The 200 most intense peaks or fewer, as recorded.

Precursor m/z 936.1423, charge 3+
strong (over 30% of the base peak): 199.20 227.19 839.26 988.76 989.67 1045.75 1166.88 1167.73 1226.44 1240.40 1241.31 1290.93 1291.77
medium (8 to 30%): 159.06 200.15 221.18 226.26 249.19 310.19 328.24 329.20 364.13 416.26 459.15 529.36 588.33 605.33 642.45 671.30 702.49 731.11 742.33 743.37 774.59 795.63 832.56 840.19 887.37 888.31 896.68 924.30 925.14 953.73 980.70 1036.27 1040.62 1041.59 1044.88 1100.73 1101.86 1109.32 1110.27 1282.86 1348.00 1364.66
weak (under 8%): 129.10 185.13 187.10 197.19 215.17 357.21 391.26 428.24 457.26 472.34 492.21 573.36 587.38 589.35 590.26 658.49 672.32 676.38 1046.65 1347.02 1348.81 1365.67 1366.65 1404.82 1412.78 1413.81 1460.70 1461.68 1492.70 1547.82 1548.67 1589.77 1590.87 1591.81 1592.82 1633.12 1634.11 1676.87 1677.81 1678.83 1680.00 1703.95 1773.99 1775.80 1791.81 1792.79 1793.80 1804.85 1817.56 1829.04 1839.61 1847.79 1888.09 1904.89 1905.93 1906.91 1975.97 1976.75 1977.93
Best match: ILTFDQLALDSPKGC(gsh)GTVLLSGPR
Estimated probability: 65%
Neutral mass: 2805.405 Da
Ion assignments:
416.26 → y(4)
529.36 → y(5)
642.45 → y(6)
1364.66 → y(11)
1492.70 → y(12)
1589.77 → y(13)
795.63 → y(13)++
1676.87 → y(14)
839.26 → y(14)++
1791.81 → y(15)
896.68 → y(15)++
1904.89 → y(16)
1975.97 → y(17)
988.76 → y(17)++
1044.88 → y(18)++
1109.32 → y(19)++
1166.88 → y(20)++
1240.40 → y(21)++
1290.93 → y(22)++
1347.02 → y(23)++
227.19 → b(2)
328.24 → b(3)
590.26 → b(5)
887.37 → y(15)-H2O++
1036.27 → y(18)-H2O++
310.19 → b(3)-H2O
457.26 → b(4)-H2O
199.20 → a(2)
1365.67 → y(11) isotope
1590.87 → y(13) isotope
1677.81 → y(14) isotope
1792.79 → y(15) isotope
1905.93 → y(16) isotope

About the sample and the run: Biological source: Homo sapiens. Recorded for this sample: strain: HEK293T; material: cells; extract: GFP-Trap immunoprecipitate, on-bead tryptic digest. The peptides result from digestion with trypsin. The mass spectrometer used was Orbitrap Fusion, with HCD as the fragmentation method. Low-resolution MS/MS; allow 0.5 m/z on fragment masses.